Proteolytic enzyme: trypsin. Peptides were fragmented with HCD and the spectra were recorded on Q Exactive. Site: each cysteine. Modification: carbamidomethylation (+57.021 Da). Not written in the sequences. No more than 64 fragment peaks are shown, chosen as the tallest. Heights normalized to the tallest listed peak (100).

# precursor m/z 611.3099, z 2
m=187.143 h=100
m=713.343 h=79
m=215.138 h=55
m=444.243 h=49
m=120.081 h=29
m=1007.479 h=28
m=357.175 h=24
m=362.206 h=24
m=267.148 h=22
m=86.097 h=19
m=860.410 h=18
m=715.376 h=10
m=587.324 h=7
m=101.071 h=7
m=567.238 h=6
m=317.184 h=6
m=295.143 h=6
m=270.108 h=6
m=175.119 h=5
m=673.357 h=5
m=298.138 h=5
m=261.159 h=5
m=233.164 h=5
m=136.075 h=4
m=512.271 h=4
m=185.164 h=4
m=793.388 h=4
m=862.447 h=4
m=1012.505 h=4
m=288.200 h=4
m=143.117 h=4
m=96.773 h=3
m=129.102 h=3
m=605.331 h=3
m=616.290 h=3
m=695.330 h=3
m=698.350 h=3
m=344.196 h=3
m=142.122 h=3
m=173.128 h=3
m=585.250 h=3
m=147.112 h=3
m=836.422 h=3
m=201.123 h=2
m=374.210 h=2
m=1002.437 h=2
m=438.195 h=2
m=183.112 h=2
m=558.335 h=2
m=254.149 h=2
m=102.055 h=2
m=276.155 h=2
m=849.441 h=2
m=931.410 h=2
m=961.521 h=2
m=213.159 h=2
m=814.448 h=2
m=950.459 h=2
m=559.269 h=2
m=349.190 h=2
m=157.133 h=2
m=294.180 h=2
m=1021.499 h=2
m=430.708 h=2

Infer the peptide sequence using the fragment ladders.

The precursor sits at m/z 611.3099 with charge 2+, so the neutral mass is 1220.605 Da.

From the C-terminus, the y series, with water plus one proton (19.018) as its origin:
y1 147.112: +128.094 = K
y2 276.155: +129.043 = E
y4 444.243: +168.088 = a gap that could be A + P
y5 559.269: +115.026 = D
y6 616.290: +57.021 = G
y7 713.343: +97.053 = P
y8 860.410: +147.067 = F
y9 1007.479: +147.069 = F
Taking the last y ion from MH+ leaves 214.13 = a gap that could be L/I + T

In the b series, reading runs from the N-terminus and begins at a proton (1.007):
b2 215.138: +214.131 = a gap that could be L/I + T
b3 362.206: +147.068 = F

Sequence with mass gaps: <gap 214.131>FFPGD<gap 168.088>EK.

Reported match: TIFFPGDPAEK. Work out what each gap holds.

214.131 = TI (calculated 214.132)
168.088 = PA (calculated 168.090)
Peptide mass: 1220.608 Da (calculated).

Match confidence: 99%
Marked peaks: 86.097 L/I immonium | 102.055 E immonium | 120.081 F immonium | 129.102 y1-H2O+ | 147.112 y1+ | 187.143 a2+ | 215.138 b2+ | 233.164 int. IF-CO | 261.159 int. IF | 267.148 int. FF-CO | 270.108 int. PGD | 276.155 y2+ | 295.143 int. FF | 298.138 int. PAE | 344.196 b3-H2O+ | 357.175 y7++ | 362.206 b3+ | 430.708 y8++ | 438.195 int. PGDPA | 444.243 y4+ | 559.269 y5+ | 567.238 int. PGDPAE | 616.290 y6+ | 695.330 y7-H2O+ | 713.343 y7+ | 860.410 y8+ | 1007.479 y9+